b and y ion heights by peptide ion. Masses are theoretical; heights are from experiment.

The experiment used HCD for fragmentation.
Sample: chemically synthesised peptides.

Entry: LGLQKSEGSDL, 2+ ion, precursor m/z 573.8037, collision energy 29
<peaks>
132.102, 100 = y1
171.113, 27 = b2
247.129, 58 = y2
284.197, 20 = b3
412.255, 19 = b4
488.751, 27 = y9^2+
508.256, 51 = b10^2+
735.352, 52 = y7
813.446, 27 = b8
863.411, 44 = y8
1015.505, 74 = b10
1033.516, 62 = y10
</peaks>

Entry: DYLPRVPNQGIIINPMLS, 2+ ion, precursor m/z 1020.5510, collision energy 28
<peaks>
219.134, 10 = y2
279.098, 10 = b2
350.174, 5 = y3
392.182, 8 = b3
447.227, 100 = y4
561.270, 38 = y5
570.793, 17 = b10^2+
627.336, 30 = b11^2+
645.336, 10 = b5
683.878, 35 = b12^2+
740.420, 13 = b13^2+
744.404, 28 = b6
787.438, 7 = y7
797.441, 30 = b14^2+
824.964, 17 = y15^2+
845.967, 27 = b15^2+
911.488, 22 = b16^2+
955.500, 8 = b8
968.030, 13 = b17^2+
1083.558, 8 = b9
1140.580, 7 = b10
1253.664, 28 = b11
1366.748, 17 = b12
1479.832, 32 = b13
1593.875, 15 = b14
</peaks>

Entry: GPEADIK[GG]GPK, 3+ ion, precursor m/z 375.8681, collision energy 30
<peaks>
147.113, 10 = y1
155.081, 44 = b2
244.166, 25 = y2
284.124, 16 = b3
301.187, 100 = y3
328.708, 1 = y5^2+
355.161, 6 = b4
470.188, 17 = b5
534.788, 2 = y9^2+
543.325, 24 = y4
583.272, 5 = b6
656.409, 6 = y5
771.436, 7 = y6
842.473, 2 = y7
</peaks>

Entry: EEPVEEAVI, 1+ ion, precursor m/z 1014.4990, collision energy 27
<peaks>
259.092, 27 = b2
455.214, 73 = b4
584.256, 34 = b5
713.299, 38 = b6
756.414, 37 = y7
784.336, 100 = b7
883.404, 67 = b8
</peaks>

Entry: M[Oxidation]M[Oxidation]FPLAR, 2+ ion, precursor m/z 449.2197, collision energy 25
<peaks>
175.119, 8 = y1
228.650, 3 = y4^2+
246.156, 9 = y2
295.078, 34 = b2
302.184, 3 = y5^2+
359.240, 5 = y3
375.702, 7 = y6^2+
442.146, 13 = b3
456.293, 100 = y4
603.361, 76 = y5
652.283, 1 = b5
723.320, 2 = b6
750.397, 10 = y6
</peaks>

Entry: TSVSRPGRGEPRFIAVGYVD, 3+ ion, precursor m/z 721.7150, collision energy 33
<peaks>
134.045, 18 = y1
189.087, 11 = b2
233.113, 61 = y2
421.236, 14 = b8^2+
449.746, 7 = b9^2+
514.268, 100 = b10^2+
531.289, 11 = b5
640.845, 7 = b12^2+
806.439, 14 = b15^2+
816.928, 18 = y15^2+
855.974, 7 = b16^2+
884.484, 61 = b17^2+
966.016, 68 = b18^2+
1136.610, 29 = y10
1322.674, 4 = y12
</peaks>

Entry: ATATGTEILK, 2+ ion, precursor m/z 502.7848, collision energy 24
<peaks>
147.113, 6 = y1
173.092, 46 = b2
244.129, 2 = b3
260.197, 4 = y2
345.177, 9 = b4
373.281, 2 = y3
381.224, 3 = y7^2+
416.742, 10 = y8^2+
467.266, 8 = y9^2+
603.371, 6 = y5
660.393, 44 = y6
761.440, 58 = y7
832.477, 100 = y8
858.457, 1 = b9
933.525, 4 = y9
</peaks>

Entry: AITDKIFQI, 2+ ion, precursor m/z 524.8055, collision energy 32
<peaks>
132.102, 24 = y1
185.128, 66 = b2
260.160, 11 = y2
286.176, 6 = b3
401.203, 4 = b4
407.229, 9 = y3
459.258, 13 = b8^2+
520.313, 2 = y4
529.298, 8 = b5
642.382, 21 = b6
648.408, 10 = y5
763.435, 15 = y6
789.451, 17 = b7
864.483, 100 = y7
917.509, 9 = b8
</peaks>